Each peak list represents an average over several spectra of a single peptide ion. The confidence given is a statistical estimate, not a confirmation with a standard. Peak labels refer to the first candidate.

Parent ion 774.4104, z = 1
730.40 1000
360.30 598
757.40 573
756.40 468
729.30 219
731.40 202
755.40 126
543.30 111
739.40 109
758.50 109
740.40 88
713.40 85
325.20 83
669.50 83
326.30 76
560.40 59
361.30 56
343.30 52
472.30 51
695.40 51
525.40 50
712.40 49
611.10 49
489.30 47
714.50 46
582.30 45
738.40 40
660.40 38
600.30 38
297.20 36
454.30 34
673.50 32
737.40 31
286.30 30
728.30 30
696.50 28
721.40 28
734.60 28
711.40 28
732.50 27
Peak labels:
m/z 360.30: y(3)+
m/z 361.30: y(3)+ M+1
m/z 543.30: y(5)-NH3+
m/z 756.40: p-H2O+
m/z 757.40: p-NH3+
ID: TLAEGQR 99%
Modifications: none; Theoretical neutral mass: 773.4032 Da; Matched intensity: 37%; Species: Escherichia coli; Order not shown by the fragments: T1-E4, G5-R7

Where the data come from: The origin of the sample is Escherichia coli. Dissociation method: CID. Expect fragment mass errors of up to 0.5 m/z.